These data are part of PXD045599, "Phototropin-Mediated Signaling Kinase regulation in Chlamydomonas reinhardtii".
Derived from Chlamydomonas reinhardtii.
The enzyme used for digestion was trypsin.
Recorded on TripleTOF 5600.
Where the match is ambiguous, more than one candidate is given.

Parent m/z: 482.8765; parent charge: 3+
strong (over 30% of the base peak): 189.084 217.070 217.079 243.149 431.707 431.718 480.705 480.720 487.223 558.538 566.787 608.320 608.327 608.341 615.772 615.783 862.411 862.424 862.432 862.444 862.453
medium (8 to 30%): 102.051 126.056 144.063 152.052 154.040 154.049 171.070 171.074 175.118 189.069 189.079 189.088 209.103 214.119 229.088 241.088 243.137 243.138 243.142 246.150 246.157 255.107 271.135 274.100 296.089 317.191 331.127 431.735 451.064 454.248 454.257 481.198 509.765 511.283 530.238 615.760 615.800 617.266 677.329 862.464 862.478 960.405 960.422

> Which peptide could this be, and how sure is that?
{"SEGGGVGGAS[+79.9663]PGHAAR": "almost certain, 99%"}

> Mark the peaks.
y1: 175.118
y2: 246.157
y3: 317.191
y4: 454.248
y5: 511.283
y6: 608.327
y10: 960.405
y10^2: 480.705
y11^2: 530.238
y14^2: 615.772
b2: 217.079
b3: 274.100
b4: 331.127
b6: 487.223
y10-H3PO4: 862.424
y10-H3PO4^2: 431.718
y12-H3PO4^2: 509.765
y14-H3PO4^2: 566.787
a2: 189.088
GGV internal: 214.119

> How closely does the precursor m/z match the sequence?
+1.9 ppm, based on a calculated m/z of 482.8756.